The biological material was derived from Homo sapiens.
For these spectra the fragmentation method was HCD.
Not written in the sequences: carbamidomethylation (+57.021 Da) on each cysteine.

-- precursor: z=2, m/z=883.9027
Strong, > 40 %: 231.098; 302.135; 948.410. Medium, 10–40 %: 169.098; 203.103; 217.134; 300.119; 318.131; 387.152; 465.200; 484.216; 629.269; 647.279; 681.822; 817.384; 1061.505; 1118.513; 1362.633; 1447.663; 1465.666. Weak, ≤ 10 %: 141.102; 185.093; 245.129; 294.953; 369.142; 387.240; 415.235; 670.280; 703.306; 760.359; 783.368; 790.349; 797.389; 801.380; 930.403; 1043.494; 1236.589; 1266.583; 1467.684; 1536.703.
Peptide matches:
#1 TQ(+0.98)SSPFGIGTSHTYPAD | 0.99
Modified residues: deamidation on Q2; Molecular formula: C77H111N19O29; Calculated mass: 1765.7795 Da; Precursor mass error: +6.4 ppm; Explained intensity: 83%; Backbone bonds with an ion: 11 of 16; Protein match: Aryl hydrocarbon receptor nuclear translocator 2 (ARNT2, Q9HBZ2); Measured neutral mass: 1765.791 Da; Residues the ladder does not order: T1-Q2, P5-F6, G9-T10, H12-T13, P15-A16
Peak assignments:
  302.135 y3
  465.200 y4
  703.306 y6
  790.349 y7
  948.410 y9
  1061.505 y10
  1118.513 y11
  1362.633 y13
  681.822 y13++
  1536.703 y15
  231.098 b2
  318.131 b3
  1465.666 b14
  817.384 b16++
  930.403 y9-H2O
  1043.494 y10-H2O
  300.119 b3-H2O
  387.152 b4-H2O
  801.380 b8-H2O
  1447.663 b14-H2O
  203.103 a2
  141.102 internal PA-CO
  169.098 internal PA
  185.093 internal SP
  217.134 internal PF-CO
  245.129 internal PF
  415.235 internal PFGI